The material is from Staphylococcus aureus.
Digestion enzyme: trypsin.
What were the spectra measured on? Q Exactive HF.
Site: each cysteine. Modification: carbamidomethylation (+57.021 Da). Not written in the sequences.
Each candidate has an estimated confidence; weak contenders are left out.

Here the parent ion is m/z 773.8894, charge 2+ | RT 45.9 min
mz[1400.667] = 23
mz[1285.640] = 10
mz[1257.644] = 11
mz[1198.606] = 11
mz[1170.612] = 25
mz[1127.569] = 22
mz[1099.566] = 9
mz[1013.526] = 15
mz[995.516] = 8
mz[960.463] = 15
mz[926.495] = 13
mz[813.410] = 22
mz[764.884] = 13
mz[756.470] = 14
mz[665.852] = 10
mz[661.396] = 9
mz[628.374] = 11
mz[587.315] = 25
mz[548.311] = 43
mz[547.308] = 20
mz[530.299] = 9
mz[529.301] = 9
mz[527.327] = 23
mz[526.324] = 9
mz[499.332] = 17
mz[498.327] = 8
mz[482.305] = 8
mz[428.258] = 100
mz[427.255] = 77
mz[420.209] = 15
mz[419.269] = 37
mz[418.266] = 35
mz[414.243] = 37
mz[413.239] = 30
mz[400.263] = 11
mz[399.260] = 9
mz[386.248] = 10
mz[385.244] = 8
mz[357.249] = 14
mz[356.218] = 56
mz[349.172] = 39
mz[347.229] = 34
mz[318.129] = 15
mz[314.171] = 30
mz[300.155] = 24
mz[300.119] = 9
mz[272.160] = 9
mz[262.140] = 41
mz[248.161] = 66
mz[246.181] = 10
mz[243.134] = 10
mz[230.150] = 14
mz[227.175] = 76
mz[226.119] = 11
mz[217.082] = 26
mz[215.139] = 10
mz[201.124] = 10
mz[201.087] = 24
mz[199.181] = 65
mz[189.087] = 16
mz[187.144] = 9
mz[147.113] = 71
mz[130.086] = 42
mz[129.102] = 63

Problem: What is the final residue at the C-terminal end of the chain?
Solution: Residue: lysine (K).

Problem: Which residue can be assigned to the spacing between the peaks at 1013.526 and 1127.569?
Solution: They sit 114.043 apart, and that matches asparagine (N) (residue mass 114.043).

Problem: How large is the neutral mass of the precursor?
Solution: Result 1545.764 Da; calc: (m/z − 1.00728) × 2.

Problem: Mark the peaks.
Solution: {"129.102": "y1-H2O+", "130.086": "y1-NH3+", "147.113": "y1+", "189.087": "a2+", "217.082": "b2+", "262.140": "y2+", "300.119": "b3-H2O+", "318.129": "b3+", "349.172": "y3+", "420.209": "y4+", "587.315": "b5+", "665.852": "y12++", "764.884": "precursor-H2O++", "813.410": "b7+", "926.495": "b8+", "960.463": "y9+", "995.516": "b9-H2O+", "1013.526": "b9+", "1127.569": "b10+", "1170.612": "a11+", "1198.606": "b11+", "1257.644": "a12+", "1285.640": "b12+", "1400.667": "b13+"}

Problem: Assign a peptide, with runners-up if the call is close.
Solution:
- SETIRPELSNASDK 99%

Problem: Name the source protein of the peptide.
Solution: HTH-type transcriptional regulator MgrA (mgrA, P0C1S0), residues 102 to 115.

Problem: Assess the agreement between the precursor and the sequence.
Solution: The expected m/z is 773.8890, making the error +0.5 ppm.

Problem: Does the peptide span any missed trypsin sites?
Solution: No.